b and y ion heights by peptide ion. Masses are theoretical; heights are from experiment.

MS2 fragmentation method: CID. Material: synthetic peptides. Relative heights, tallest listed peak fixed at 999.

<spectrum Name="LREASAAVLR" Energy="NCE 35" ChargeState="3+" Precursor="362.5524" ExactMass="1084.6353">
<mz>144.605 175.119 194.139 229.658 235.640 265.176 270.192 279.156 288.203 308.692 314.674 344.211 350.193 387.271 399.727 408.732 456.269 458.309 470.272 486.783 529.346 557.304 616.378 628.341 687.415 699.378 798.447 816.457 911.531</mz>
<ab>3 53 179 400 31 334 103 141 795 42 309 9 639 999 368 67 75 670 80 8 118 180 15 288 1 152 10 1 1</ab>
<ion>"y2^2" "y1" "y3^2" "y4^2" "b4^2" "y5^2" "b2" "b5^2" "y2" "y6^2" "b6^2" "y7^2" "b7^2" "y3" "b8^2" "y8^2" "b9^2" "y4" "b4" "y9^2" "y5" "b5" "y6" "b6" "y7" "b7" "b8" "y8" "b9"</ion>
</spectrum>

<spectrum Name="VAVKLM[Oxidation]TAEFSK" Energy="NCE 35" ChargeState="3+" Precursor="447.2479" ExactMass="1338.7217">
<mz>147.113 171.113 234.145 256.184 270.181 291.150 329.701 341.674 380.225 381.213 398.276 415.744 471.734 480.265 510.256 511.360 535.781 553.799 581.293 585.315 597.315 620.834 658.396 682.341 759.443 829.376 830.480 942.460 959.523 1070.555</mz>
<ab>1 61 1 1 3 1 3 2 5 9 1 5 3 1 16 5 46 4 6 999 2 206 1 9 2 1 1 6 1 1</ab>
<ion>"y1" "b2" "y2" "b5^2" "b3" "y5^2" "b6^2" "y6^2" "b7^2" "y3" "b4" "b8^2" "y8^2" "b9^2" "y4" "b5" "y9^2" "b10^2" "y5" "y10^2" "b11^2" "y11^2" "b6" "y6" "b7" "y7" "b8" "y8" "b9" "y9"</ion>
</spectrum>

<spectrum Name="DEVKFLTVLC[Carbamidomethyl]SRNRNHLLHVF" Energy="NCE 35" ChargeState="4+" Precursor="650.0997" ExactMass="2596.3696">
<mz>245.077 255.818 258.152 265.155 310.158 344.145 383.224 383.881 402.214 417.224 435.914 440.245 466.758 472.240 483.590 515.298 518.269 518.296 523.300 573.638 603.315 619.309 622.669 628.382 653.368 657.339 660.363 695.034 709.386 724.882 732.728 752.085 765.441 776.899 785.107 833.440 833.441 879.484 882.976 916.975 932.509 933.499 985.505 990.041 1035.585 1042.047 1045.593 1063.576 1098.589 1127.623 1149.628 1167.118 1205.623 1216.653</mz>
<ab>117 2 8 140 9 72 9 5 56 20 25 12 13 57 20 22 80 80 43 942 95 91 204 127 4 38 118 239 880 107 999 234 70 52 390 122 122 29 76 22 76 143 20 82 22 38 66 120 103 2 1 16 1 4</ab>
<ion>"b2" "y6^3" "y4^2" "y2" "b5^2" "b3" "y6^2" "y9^3" "y3" "b7^2" "y10^3" "y7^2" "b8^2" "b4" "b12^3" "y4" "y12^3" "y8^2" "b9^2" "b14^3" "b10^2" "b5" "y15^3" "y5" "y10^2" "b16^3" "y16^3" "b17^3" "y17^3" "b12^2" "b18^3" "y18^3" "y6" "y12^2" "y19^3" "b7" "y13^2" "y7" "y14^2" "b15^2" "b8" "y15^2" "b16^2" "y16^2" "y8" "b17^2" "b9" "y17^2" "b18^2" "y18^2" "y9" "b19^2" "b10" "b20^2"</ion>
</spectrum>

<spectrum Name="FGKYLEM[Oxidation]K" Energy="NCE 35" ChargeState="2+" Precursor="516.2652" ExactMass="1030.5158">
<mz>147.113 205.097 294.148 305.173 333.192 350.173 414.220 423.191 442.731 443.212 496.255 536.275 609.340 699.338 738.382 827.433 884.455 885.417</mz>
<ab>8 33 465 6 157 4 698 166 598 598 345 364 235 999 644 86 126 249</ab>
<ion>"y1" "b2" "y2" "b5^2" "b3" "y5^2" "y6^2" "y3" "y7^2" "b7^2" "b4" "y4" "b5" "y5" "b6" "y6" "y7" "b7"</ion>
</spectrum>

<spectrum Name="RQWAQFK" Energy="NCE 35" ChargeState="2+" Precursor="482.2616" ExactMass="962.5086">
<mz>147.113 247.142 271.645 285.167 294.181 335.675 404.211 409.209 422.240 471.246 493.277 542.283 670.342 679.356 807.415 817.410</mz>
<ab>74 1 31 48 352 21 51 26 40 101 60 296 999 58 52 543</ab>
<ion>"y1" "y4^2" "b4^2" "b2" "y2" "b5^2" "y6^2" "b6^2" "y3" "b3" "y4" "b4" "b5" "y5" "y6" "b6"</ion>
</spectrum>

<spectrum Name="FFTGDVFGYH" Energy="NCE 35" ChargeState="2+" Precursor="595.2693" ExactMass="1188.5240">
<mz>295.144 311.653 319.140 369.166 376.162 396.192 448.201 453.213 521.735 523.230 568.240 622.298 667.309 737.325 794.347 814.377 871.398 895.394 1034.462 1042.463</mz>
<ab>265 1 7 3 82 124 41 14 46 175 79 73 54 55 202 48 7 999 17 25</ab>
<ion>"b2" "y5^2" "y2" "y6^2" "y3" "b3" "y8^2" "b4" "y9^2" "y4" "b5" "y5" "b6" "y6" "y7" "b7" "b8" "y8" "b9" "y9"</ion>
</spectrum>

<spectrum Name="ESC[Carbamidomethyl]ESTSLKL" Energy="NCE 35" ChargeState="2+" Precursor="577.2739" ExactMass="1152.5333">
<mz>217.082 260.197 281.184 373.281 377.113 389.221 460.313 469.237 506.155 511.727 512.753 561.361 593.187 648.393 694.235 777.435 781.267 894.351 937.466 1022.446 1024.498</mz>
<ab>44 999 4 220 139 63 717 368 99 286 114 381 149 779 85 341 46 430 208 79 25</ab>
<ion>"b2" "y2" "y5^2" "y3" "b3" "y7^2" "y4" "y8^2" "b4" "b9^2" "y9^2" "y5" "b5" "y6" "b6" "y7" "b7" "b8" "y8" "b9" "y9"</ion>
</spectrum>